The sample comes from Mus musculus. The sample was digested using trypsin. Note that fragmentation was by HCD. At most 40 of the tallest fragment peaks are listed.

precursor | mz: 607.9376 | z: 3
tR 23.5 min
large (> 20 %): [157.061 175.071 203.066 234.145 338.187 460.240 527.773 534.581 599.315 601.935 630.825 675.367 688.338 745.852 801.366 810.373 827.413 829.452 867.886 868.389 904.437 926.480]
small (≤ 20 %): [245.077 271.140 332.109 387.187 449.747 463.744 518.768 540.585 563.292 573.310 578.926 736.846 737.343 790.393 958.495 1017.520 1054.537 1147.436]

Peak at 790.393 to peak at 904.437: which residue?
Delta = 114.044; match: asparagine (N) (residue mass 114.043).

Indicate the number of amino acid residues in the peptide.
Length: 16 residues.

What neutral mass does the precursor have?
1820.791 Da, from (m/z − 1.00728) × 3.

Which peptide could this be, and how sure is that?
SDEDDDKLNDSKPESK
Confidence: 99%
Alternative assignments: none

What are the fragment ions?
234.15,y2
460.24,y4
675.37,y6
338.19,y6(2+)
790.39,y7
904.44,y8
1017.52,y9
573.31,y10(2+)
630.83,y11(2+)
688.34,y12(2+)
745.85,y13(2+)
810.37,y14(2+)
540.59,y14(3+)
867.89,y15(2+)
578.93,y15(3+)
203.07,b2
332.11,b3
1147.44,b10
387.19,y7-NH3(2+)
736.85,y13-H2O(2+)
737.34,y13-NH3(2+)
801.37,y14-H2O(2+)
175.07,a2
601.94,precursor-H2O(3+)
245.08,internal DE
868.39,y15(2+) iso1